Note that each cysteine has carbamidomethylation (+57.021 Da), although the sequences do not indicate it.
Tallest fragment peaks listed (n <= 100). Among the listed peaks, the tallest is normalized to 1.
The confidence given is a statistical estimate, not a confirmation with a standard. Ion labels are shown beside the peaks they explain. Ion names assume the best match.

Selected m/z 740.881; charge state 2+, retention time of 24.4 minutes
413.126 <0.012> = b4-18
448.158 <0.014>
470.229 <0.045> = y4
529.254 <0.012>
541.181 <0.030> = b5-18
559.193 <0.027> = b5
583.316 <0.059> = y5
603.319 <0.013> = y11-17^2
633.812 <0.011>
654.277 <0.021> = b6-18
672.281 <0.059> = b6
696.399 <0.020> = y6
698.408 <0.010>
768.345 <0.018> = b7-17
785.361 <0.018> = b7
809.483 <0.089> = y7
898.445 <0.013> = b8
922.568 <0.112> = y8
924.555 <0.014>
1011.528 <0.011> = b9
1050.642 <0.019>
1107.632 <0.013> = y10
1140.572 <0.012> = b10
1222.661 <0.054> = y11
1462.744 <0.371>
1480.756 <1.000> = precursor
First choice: EEDGQILLLEHGK
P(correct): 99%
Other candidates: none
Modifications: none; Elemental formula: C64H105N17O23; Monoisotopic mass: 1479.7569 Da; Share of listed intensity explained: 78%; Bonds covered: 8 of 12; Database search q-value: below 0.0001; Species: Periconia digitata; Neutral mass: 1479.747 Da; Order taken from the database: G4-Q5, H11-K13

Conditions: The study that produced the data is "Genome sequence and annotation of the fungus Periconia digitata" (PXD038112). The specimen is from Periconia digitata. Sample conditions: strain: Y3 (CNCM I-4278); material: mycelium. Proteolytic enzyme: trypsin. MS/MS acquired on timsTOF Pro.